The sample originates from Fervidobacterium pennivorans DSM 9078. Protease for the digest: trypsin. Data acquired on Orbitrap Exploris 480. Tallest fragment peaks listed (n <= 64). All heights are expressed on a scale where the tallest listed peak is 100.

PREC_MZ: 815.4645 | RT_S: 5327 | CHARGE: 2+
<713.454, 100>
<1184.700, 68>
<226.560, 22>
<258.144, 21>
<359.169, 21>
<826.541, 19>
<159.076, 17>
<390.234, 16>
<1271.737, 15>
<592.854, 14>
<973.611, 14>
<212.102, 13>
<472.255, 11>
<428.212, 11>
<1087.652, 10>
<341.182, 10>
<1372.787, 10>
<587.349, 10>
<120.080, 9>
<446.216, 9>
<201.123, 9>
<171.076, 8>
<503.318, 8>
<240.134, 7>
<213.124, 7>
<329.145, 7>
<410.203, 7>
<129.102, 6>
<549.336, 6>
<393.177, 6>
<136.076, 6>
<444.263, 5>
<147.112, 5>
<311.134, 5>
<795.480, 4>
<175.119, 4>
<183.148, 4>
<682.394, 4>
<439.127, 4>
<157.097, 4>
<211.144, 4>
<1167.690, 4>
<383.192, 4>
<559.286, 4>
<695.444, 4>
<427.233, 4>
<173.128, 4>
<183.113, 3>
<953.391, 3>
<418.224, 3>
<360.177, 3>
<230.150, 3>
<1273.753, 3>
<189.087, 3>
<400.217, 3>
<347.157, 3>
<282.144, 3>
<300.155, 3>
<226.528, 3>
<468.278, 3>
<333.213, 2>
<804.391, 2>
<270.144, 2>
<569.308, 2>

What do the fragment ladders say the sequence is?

The neutral mass is 1628.914 Da for the 2+ precursor at m/z 815.4645.

y series, C-terminal end first, starting from the mass of water plus a proton (19.018):
y1 147.112: +128.094 = K
y3 333.213: +186.101 = perhaps S + V (order unknown)
y4 390.234: +57.021 = G
y5 503.318: +113.084 = L/I
y7 713.454: +210.136 = perhaps L/I + P (order unknown)
y8 826.541: +113.087 = L/I
y9 973.611: +147.070 = F
y10 1087.652: +114.041 = N
y11 1184.700: +97.048 = P
y12 1271.737: +87.037 = S
y13 1372.787: +101.050 = T
Intact peptide (MH+) less the final y ion: 257.13 = perhaps A + W, or E + K, or R + T (order unknown)

Stepping through the b ions from the N-terminus, beginning from a proton (1.007):
b2 159.076: +158.069 = perhaps A + S, or G + T (order unknown)
b3 258.144: +99.068 = V
b? 804.391: +546.247 = residues not identified by this step

These steps get as far as [158.069]VTSPNFL[210.136]LG[186.101]K, leaving the gaps open. L stands for leucine or isoleucine, which have the same mass.

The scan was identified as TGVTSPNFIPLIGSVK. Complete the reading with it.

The gap of 158.069 is TG, calculated 158.069.
The gap of 210.136 is PL, calculated 210.137.
The gap of 186.101 is SV, calculated 186.100.
Total: 1628.914 Da calculated, 1628.914 Da from the precursor.

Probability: 0.99
Identified fragments:
ion	m/z
y7+	713.454
y11+	1184.700
b3+	258.144
internal PNF	359.169
y8+	826.541
b2+	159.076
y4+	390.234
y12+	1271.737
y11++	592.854
y9+	973.611
internal PN	212.102
internal PNFI	472.255
b5-H2O+	428.212
y10+	1087.652
b4-H2O+	341.182
y13+	1372.787
immonium F	120.080
internal VT	201.123
internal TS-H2O	171.076
y5+	503.318
b3-H2O+	240.134
y1-H2O+	129.102
y1+	147.112
internal IP-CO	183.148
internal PNFIPL	682.394
internal GV	157.097
internal IP	211.144
y11-NH3+	1167.690
y7-H2O+	695.444
internal VT-CO	173.128
internal VT-H2O	183.113
a3+	230.150
internal TS	189.087
internal PLIGS	468.278
y3+	333.213
b8+	804.391
internal PNFIP	569.308